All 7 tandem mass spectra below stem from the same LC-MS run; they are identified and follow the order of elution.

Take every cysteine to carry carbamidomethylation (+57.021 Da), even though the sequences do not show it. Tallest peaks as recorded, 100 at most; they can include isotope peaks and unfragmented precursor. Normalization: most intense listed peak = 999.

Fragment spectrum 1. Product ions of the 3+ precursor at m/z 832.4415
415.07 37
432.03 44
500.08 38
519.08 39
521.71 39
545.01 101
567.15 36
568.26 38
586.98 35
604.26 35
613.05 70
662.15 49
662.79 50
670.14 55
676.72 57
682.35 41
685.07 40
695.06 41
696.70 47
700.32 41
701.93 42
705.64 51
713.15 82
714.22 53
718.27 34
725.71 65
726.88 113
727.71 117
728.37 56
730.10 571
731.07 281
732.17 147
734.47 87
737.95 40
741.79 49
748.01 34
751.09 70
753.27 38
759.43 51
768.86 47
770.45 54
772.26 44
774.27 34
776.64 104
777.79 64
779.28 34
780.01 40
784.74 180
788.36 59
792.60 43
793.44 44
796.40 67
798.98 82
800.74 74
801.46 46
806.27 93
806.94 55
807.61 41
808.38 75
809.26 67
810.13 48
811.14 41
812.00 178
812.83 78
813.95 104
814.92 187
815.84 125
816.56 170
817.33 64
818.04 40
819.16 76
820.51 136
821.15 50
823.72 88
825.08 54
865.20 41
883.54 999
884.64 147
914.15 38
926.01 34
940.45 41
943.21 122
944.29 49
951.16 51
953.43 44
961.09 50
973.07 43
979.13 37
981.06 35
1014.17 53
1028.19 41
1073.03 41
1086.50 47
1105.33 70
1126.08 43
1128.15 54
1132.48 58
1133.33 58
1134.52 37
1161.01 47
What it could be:
1. IISGVAEGVTTGSPIAVNVPNTDQR 90%
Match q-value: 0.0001 | Observed mass: 2494.303 Da | Stretches of unproven order: I1-E7, G8-T10, G12-A16, N18-V19, P20-N21, T22-R25
Fragment annotation:
ion	m/z
y4	519.08
y6 +PN	730.10
y8 +NV	943.21
y14++	734.47
y15++ +T	784.74
b7	670.14
b16++	727.71
b19++ +VNV	883.54
y6-NH3	713.15
y6 iso1	731.07
y8 iso1	944.29

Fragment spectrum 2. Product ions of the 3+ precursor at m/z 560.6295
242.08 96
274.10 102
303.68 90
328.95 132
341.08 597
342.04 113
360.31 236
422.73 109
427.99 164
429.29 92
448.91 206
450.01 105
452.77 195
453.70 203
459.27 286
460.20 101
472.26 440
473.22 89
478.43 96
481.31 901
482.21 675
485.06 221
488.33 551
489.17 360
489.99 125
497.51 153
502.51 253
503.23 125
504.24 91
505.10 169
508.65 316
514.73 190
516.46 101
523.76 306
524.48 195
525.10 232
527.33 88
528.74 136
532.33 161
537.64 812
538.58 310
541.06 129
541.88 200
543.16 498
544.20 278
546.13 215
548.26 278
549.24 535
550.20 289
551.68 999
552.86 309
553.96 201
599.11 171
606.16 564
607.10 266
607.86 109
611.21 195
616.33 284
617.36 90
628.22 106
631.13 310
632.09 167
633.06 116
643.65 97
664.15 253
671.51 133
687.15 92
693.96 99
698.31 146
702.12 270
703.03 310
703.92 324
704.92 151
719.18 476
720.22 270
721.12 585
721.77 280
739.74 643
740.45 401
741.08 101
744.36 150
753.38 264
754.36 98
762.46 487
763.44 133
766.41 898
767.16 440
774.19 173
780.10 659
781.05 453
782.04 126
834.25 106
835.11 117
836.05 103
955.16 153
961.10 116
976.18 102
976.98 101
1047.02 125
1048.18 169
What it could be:
1. GVYETPGGTVLFNAVR 99%
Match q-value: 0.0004 | Observed mass: 1678.867 Da | Stretches of unproven order: G1-V2, Y3-E4, T5-V10, N13-A14, V15-R16
Fragment annotation:
ion	m/z
y2 +VR	274.10
y4 +NA	459.27
y5 +F	606.16
y6 +L	719.18
y12++	616.33
y14++ +YE	762.46
b4	448.91
b10++	481.31
b11++ +L	537.64
b12++ +F	611.21
b14++ +NA	703.92
b10-H2O++	472.26
b15++ or y14-H2O++	753.38
y5 iso1	607.10
y6 iso1	720.22

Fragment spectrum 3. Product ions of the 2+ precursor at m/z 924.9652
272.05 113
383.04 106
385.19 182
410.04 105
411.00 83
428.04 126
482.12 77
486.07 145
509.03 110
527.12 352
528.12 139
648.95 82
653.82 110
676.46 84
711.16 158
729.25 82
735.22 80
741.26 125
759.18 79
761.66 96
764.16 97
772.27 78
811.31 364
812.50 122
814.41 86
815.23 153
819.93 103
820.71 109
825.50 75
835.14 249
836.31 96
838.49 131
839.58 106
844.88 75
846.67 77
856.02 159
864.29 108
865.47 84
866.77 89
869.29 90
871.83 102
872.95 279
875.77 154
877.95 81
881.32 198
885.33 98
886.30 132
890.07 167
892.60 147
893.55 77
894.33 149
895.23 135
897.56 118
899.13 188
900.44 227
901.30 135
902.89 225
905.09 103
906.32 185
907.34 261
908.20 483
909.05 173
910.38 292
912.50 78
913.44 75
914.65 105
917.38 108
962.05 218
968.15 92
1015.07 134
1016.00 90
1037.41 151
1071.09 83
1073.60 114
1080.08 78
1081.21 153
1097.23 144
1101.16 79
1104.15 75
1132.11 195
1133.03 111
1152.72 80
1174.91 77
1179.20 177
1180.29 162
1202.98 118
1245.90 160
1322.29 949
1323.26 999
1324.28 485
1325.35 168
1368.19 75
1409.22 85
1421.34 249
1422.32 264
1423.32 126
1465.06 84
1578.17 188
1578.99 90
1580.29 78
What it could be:
1. [Acetyl]-ATGRVGDGGYNPHPRPR 90%
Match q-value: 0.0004 | Observed mass: 1847.916 Da | Stretches of unproven order: A1-V5, G6-N11, P12-R17
Fragment annotation:
ion	m/z
y6	759.18
y12	1322.29
b5	527.12
b5-H2O	509.03
y2 or b3	272.05
b4-H2O or y3-H2O	410.04
y3 or b4	428.04
y13++ or b14++	711.16
y13 or b14	1421.34
b5 iso1	528.12

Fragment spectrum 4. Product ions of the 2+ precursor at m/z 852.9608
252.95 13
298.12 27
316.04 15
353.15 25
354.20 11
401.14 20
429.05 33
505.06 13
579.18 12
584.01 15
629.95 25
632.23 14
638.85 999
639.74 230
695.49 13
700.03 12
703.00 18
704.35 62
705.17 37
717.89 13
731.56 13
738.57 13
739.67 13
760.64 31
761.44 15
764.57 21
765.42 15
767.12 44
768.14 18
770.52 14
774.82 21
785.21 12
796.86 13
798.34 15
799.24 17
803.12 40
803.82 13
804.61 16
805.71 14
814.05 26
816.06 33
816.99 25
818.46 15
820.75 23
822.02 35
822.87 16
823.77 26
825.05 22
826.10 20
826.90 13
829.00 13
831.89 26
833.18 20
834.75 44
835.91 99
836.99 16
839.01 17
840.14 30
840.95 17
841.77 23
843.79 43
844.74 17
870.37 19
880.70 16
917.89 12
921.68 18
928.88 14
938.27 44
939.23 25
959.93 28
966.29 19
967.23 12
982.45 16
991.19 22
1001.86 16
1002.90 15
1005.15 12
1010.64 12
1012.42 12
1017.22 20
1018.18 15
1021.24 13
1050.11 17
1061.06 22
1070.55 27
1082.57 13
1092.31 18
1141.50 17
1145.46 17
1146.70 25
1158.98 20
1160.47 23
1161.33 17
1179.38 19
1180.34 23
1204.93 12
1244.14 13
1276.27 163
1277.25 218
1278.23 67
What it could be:
1. LALMPPGSPSGLFYVR 99%
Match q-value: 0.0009 | Observed mass: 1703.907 Da | Stretches of unproven order: L1-L3, P5-S8, P9-R16
Fragment annotation:
ion	m/z
y8	938.27
y12	1276.27
y12++	638.85
y13++ +M	704.35
b3 +LAL	298.12
b4 +M	429.05
b8	767.12
a4	401.14
precursor-H2O++	843.79
b8 iso1	768.14
y8 iso1	939.23

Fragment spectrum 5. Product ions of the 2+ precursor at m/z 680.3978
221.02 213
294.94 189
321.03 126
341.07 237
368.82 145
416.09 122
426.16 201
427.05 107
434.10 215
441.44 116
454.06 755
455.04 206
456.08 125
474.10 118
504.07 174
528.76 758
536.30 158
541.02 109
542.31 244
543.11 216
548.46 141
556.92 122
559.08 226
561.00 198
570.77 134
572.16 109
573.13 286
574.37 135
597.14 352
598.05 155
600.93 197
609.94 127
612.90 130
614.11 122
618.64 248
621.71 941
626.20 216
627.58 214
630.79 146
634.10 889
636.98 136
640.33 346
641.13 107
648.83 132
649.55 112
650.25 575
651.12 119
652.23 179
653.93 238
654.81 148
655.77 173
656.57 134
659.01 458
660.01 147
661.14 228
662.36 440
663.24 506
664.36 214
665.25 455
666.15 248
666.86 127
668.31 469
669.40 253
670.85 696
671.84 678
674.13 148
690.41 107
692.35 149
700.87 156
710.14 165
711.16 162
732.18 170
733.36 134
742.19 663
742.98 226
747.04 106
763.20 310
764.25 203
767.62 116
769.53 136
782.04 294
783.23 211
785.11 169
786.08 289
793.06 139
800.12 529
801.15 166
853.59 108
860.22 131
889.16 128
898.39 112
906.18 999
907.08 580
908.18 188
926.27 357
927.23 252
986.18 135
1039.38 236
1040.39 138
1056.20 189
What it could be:
1. IAGLVPVLYISQS 90%
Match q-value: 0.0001 | Observed mass: 1358.781 Da | Stretches of unproven order: I1-V5, P6-V7, S11-S13
Fragment annotation:
ion	m/z
y3 +SQS	321.03
y4 +I	434.10
y5 +Y	597.14
y6 +L	710.14
y8 +PV	906.18
b5	454.06
b7 +PV	650.25
b8 +L	763.20
b9 +Y	926.27
b10 +I	1039.38
a5	426.16
b5 iso1	455.04
y5 iso1	598.05
b7 iso1	651.12
y8 iso1	907.08
b9 iso1	927.23
b10 iso1	1040.39

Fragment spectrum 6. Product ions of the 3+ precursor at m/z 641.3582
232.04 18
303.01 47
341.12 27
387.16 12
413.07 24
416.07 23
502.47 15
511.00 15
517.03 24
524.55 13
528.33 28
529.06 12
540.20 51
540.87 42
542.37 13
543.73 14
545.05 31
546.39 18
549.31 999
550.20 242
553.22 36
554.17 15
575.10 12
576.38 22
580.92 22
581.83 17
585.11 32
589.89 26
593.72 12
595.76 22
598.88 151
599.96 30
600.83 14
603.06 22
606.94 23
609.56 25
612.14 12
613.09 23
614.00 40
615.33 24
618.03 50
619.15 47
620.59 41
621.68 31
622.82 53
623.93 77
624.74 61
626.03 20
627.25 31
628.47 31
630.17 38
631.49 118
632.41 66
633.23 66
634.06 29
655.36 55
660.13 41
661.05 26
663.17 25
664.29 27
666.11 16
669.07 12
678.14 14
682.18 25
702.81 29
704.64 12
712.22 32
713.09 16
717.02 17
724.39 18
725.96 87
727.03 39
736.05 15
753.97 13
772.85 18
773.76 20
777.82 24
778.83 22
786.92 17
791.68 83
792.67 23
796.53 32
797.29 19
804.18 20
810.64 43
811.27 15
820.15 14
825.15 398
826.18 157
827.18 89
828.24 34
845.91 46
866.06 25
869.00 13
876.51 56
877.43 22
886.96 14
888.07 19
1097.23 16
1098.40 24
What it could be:
1. AVIDDVLVPLNLDEIAGR 99%
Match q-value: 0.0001 | Observed mass: 1921.053 Da | Stretches of unproven order: A1-V6, P9-L12, A16-R18
Fragment annotation:
ion	m/z
y3 +AGR	303.01
y4 +I	416.07
y5 +E	545.05
y6 +D	660.13
y10++	549.31
y11++ +V	598.88
y12++ +L	655.36
b6	613.09
b7 +L	725.96
b8 +V	825.15
b12++	631.49
b7 iso1	727.03
b8 iso1	826.18

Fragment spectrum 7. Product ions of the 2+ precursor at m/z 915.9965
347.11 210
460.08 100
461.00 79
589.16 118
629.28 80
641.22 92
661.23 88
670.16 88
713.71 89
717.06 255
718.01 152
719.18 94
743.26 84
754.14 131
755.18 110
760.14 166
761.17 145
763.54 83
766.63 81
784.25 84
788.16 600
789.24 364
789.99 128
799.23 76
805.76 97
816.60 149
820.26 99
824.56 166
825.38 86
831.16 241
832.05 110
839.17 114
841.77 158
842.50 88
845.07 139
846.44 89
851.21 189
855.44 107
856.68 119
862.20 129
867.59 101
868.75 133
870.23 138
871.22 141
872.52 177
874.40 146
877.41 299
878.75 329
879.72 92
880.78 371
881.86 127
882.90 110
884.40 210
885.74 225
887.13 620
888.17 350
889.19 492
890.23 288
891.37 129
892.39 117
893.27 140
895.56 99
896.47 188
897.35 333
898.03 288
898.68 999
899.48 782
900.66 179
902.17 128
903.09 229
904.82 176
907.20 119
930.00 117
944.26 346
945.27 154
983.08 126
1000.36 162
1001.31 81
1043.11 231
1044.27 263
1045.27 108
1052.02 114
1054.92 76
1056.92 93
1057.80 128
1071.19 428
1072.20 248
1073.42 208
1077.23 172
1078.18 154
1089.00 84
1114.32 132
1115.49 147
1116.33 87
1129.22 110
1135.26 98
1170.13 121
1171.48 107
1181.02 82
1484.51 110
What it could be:
1. VALDDFVALVAQEIAEK 99%
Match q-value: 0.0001 | Observed mass: 1829.978 Da | Stretches of unproven order: V1-F6, A15-K17
Fragment annotation:
ion	m/z
y3 +AEK	347.11
y4 +I	460.08
y5 +E	589.16
y6 +Q	717.06
y7 +A	788.16
y8 +V	887.13
y9 +L	1000.36
y10 +A	1071.19
b6	661.23
b7 +V	760.14
b8 +A	831.16
b9 +L	944.26
b11 +VA	1114.32
b14 +QEI	1484.51
y6 iso1	718.01
y7 iso1	789.24
b8 iso1	832.05
y8 iso1	888.17
b9 iso1	945.27
y9 iso1	1001.31
y10 iso1	1072.20

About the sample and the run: The protease here was trypsin. Frag. method: CID. Fragment masses are of low resolution, good to about 0.5 m/z.